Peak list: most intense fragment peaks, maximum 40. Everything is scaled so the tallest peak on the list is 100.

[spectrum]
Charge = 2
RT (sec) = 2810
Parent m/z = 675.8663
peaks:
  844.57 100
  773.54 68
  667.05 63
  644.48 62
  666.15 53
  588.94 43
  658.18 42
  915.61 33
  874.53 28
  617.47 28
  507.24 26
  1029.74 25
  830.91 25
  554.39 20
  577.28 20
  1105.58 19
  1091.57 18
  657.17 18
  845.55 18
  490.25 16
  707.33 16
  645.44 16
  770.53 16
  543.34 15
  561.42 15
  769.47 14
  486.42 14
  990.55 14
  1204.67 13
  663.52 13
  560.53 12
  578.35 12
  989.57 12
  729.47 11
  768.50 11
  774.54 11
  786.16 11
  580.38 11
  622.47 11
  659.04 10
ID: SSFNAAEGTLILK 99%
Precursor error: -0.8 ppm
Matched intensity: 55%
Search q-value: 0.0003
Order not shown by the fragments: G8-T9
Peak identities:
- y4, 486.42
- b5-NH3, 490.25
- b5, 507.24
- y11(2+), 588.94
- y6, 644.48
- y6 13C, 645.44
- p-H2O(2+), 667.05
- b7, 707.33
- y7, 773.54
- y7 13C, 774.54
- y8, 844.57
- y8 13C, 845.55
- y9, 915.61
- y10, 1029.74
- b11, 1091.57
- b12, 1204.67

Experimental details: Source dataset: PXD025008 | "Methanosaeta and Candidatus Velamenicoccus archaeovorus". Sample details: run type: fraction series; organism: Methanosaeta and Candidatus Velamenicoccus archaeovorus (enrichment culture); material: cells; medium: methanogenic medium with limonene as carbon source; fraction: gel slice 02. Digestion: trypsin. The fragmentation method was CID, and the measurements were made on LTQ Orbitrap Velos. MS2 resolution: low (0.5 m/z tolerance).